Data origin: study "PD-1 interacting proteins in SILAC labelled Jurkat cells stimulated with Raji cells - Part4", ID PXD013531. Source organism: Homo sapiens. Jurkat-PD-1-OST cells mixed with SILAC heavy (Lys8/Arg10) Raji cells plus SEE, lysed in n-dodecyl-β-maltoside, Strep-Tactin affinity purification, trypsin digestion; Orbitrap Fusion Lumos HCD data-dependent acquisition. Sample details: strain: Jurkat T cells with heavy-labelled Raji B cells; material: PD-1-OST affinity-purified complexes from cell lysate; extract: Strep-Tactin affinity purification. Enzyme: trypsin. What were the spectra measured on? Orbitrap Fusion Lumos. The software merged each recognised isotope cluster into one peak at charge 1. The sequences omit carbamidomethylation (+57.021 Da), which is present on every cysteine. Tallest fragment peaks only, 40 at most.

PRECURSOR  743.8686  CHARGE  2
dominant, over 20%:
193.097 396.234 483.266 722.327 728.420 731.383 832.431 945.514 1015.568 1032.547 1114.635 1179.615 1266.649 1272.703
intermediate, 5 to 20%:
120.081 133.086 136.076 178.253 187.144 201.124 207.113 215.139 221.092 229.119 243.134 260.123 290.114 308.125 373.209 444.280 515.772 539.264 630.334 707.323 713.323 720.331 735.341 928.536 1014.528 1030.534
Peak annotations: 832.431 y8; 1032.547 y10; 945.514 y9; 396.234 y4; 1266.649 y12; 731.383 y7; 1179.615 y11; 193.097 a2; 483.266 y5; 308.125 b3; 136.076 imm(Y); 630.334 y6; 120.081 imm(F); 221.092 b2; 290.114 b3-H2O; 215.139 LT internal; 187.144 LT-CO internal; 1014.528 y10-H2O; 201.124 SL internal
Sequence: GYSFSLTTFSPSGK[Label:13C(6)15N(2)]
Probability correct: 99%
Modified residues: a heavy SILAC label on K14; Explained intensity: 57%; Backbone bonds with an ion: 9 of 13; Taxon: Homo sapiens; Precursor neutral mass: 1485.723 Da